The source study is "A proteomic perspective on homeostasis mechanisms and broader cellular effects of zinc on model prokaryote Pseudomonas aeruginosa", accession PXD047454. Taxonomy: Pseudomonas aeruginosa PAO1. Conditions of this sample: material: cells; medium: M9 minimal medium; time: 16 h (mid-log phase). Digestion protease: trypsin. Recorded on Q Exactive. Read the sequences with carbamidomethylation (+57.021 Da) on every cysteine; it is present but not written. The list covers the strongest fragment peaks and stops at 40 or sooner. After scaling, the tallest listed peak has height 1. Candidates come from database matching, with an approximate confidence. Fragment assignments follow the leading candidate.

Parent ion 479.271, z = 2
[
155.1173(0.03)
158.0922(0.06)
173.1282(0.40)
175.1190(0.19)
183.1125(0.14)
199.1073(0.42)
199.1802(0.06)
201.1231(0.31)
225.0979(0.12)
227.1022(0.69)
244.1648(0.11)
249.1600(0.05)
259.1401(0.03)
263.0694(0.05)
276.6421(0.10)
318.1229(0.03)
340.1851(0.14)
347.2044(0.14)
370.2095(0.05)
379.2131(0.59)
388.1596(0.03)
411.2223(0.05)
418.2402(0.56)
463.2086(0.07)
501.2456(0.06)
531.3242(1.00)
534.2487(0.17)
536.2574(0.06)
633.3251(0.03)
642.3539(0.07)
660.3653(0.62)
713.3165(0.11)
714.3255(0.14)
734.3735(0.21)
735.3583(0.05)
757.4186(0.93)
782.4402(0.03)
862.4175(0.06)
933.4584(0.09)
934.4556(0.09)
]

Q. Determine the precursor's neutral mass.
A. 956.527 Da, which is the difference m/z − 1.00728 multiplied by 2.

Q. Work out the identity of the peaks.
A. 175.1190 -> y1 +R, 347.2044 -> y3 +AT, 418.2402 -> y4 +A, 531.3242 -> y5 +I, 660.3653 -> y6 +E, 757.4186 -> y7 +P, 379.2131 -> y7^2, 201.1231 -> b2 +VT, 158.0922 -> y1-NH3, 259.1401 -> y2-NH3, 642.3539 -> y6-H2O, 370.2095 -> y7-H2O^2, 183.1125 -> b2-H2O, 173.1282 -> a2, 199.1073 -> int TP, 227.1022 -> int PE, 340.1851 -> int PEI, 411.2223 -> int PEIA

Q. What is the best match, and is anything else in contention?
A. VTPEIAATR, probability 0.99